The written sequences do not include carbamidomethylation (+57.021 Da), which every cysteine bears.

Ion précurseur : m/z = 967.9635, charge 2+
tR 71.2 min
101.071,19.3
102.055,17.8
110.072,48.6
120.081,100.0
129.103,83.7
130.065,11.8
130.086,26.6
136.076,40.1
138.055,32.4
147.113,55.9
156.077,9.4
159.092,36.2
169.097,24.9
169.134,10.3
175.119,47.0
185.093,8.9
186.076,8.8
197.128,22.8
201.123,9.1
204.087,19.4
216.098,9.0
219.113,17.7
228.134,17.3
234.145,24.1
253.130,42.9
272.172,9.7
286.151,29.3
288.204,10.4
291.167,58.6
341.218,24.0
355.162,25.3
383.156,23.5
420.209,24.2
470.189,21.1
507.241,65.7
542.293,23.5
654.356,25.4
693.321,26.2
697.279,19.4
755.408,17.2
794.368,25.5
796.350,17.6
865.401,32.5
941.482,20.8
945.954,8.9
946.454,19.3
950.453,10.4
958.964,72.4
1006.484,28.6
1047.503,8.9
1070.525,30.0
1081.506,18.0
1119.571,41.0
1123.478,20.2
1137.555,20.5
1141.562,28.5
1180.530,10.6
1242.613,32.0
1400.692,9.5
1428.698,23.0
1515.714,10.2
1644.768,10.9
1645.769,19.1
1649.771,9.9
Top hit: REPSLATWEATWSEGSK - 99%
Formula: C85H127N23O29 | Theoretical neutral mass: 1933.9170 Da | Error: -2.4 ppm | Matched intensity: 50% | Cleavages seen: 12 of 16
Fragment ions:
mz,ion
147.113,y1
234.145,y2
291.167,y3
420.209,y4
507.241,y5
693.321,y6
794.368,y7
865.401,y8
1180.530,y10
1649.771,y15
286.151,b2
654.356,b6
755.408,b7
941.482,b8
1070.525,b9
1141.562,b10
1242.613,b11
1428.698,b12
1515.714,b13
1644.768,b14
129.103,y1-H2O
130.086,y1-NH3
1400.692,a12
958.964,precursor-H2O^2+
185.093,internal PS
201.123,internal SL
102.055,E immonium
159.092,W immonium
1645.769,b14 13C

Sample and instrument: The sample under study is from Homo sapiens. Conditions of this sample: material: kidney tissue; method: LC-MS/MS, Q Exactive HF. The data were collected using HCD fragmentation.